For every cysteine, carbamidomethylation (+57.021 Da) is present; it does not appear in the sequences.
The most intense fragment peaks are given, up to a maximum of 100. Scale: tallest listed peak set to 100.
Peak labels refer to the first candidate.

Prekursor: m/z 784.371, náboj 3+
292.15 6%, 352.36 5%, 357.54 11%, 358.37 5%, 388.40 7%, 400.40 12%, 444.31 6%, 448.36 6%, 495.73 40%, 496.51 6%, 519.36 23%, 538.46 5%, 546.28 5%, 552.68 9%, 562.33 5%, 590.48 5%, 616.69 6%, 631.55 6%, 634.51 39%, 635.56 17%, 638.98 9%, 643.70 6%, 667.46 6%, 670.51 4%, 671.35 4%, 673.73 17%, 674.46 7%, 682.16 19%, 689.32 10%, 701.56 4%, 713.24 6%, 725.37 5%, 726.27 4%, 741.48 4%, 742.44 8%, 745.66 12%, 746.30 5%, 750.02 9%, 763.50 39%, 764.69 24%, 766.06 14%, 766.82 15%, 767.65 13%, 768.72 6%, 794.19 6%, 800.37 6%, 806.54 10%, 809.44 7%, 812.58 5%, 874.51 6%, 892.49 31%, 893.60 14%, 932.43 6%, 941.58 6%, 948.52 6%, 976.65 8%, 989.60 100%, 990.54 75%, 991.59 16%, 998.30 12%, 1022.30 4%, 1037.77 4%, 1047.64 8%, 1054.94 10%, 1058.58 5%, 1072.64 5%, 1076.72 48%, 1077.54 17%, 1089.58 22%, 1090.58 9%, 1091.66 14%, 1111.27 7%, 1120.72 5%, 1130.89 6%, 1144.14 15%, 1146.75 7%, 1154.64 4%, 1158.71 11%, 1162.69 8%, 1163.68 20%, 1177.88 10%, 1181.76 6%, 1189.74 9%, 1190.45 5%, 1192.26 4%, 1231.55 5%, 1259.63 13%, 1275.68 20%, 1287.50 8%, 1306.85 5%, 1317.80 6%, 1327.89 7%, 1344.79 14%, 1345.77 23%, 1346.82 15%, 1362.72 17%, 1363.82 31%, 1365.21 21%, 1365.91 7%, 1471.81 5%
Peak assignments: 989.60 = y9, 990.54 = y9 M+1, 1076.72 = y10, 495.73 = y9 2+, 634.51 = y6, 763.50 = y7, 892.49 = y8, 764.69 = y7 M+1, 1345.77 = b11-NH3, 519.36 = y5, 1275.68 = b10, 682.16 = b11 2+, 635.56 = y6 M+1, 1362.72 = b11, 1077.54 = y10 M+1, 1346.82 = b11-NH3 M+1, 893.60 = y8 M+1, 1344.79 = b11-H2O, 998.30 = y17 2+, 1054.94 = y18 2+, 1189.74 = y11, 1162.69 = b9, 1047.64 = b8, 874.51 = y8-H2O, 948.52 = b7, 1058.58 = y10-H2O
Proposed peptides:
1. WGLYQYHVDISPEEDSTGVR | 99%
Matched intensity: 51% | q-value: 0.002 | From protein: Piwi-like protein Siwi (Siwi, A8D8P8) | Protein's organism: Bombyx mori | Neutral mass: 2350.091 Da

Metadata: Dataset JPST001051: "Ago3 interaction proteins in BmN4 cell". The sample originates from Bombyx mori. Sample details: strain: BmN4; material: cell lysate; extract: anti-Ago3 immunoprecipitate. For digestion, trypsin was used. Acquired on LTQ Orbitrap Velos with CID. Expect fragment mass errors of up to 0.5 m/z.